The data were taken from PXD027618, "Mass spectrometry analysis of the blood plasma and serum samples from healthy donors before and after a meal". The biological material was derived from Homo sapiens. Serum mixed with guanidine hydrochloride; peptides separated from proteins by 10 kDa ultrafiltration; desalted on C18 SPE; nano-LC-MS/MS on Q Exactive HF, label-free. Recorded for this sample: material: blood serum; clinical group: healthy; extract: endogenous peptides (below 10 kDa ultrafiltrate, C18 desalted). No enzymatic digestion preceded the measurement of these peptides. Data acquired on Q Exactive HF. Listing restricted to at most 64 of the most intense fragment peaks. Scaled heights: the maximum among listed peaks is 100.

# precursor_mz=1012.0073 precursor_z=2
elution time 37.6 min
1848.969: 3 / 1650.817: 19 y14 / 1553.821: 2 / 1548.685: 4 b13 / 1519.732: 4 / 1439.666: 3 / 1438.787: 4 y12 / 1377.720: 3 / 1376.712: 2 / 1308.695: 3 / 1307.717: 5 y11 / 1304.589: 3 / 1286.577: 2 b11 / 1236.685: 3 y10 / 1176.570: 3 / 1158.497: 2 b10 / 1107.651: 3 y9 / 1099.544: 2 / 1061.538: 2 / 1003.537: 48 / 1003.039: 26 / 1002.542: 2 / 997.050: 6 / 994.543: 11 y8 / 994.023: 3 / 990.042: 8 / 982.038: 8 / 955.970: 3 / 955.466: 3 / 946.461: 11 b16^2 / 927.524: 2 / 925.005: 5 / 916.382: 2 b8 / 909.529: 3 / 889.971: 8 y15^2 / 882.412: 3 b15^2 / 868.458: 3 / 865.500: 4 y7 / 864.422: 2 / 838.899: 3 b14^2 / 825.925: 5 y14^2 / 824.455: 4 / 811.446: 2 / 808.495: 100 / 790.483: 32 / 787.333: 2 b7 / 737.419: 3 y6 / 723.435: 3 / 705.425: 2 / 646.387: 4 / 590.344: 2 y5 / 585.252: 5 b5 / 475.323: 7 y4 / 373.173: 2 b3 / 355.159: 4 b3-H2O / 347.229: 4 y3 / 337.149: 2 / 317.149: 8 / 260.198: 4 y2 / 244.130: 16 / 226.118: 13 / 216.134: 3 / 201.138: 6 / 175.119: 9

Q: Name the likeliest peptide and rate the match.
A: [Acetyl]-SDKPDMAEIEKFDKSKL [almost certain]

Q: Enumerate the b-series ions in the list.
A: b3, b5, b7, b8, b10, b11, b13, b14, b15 and b16.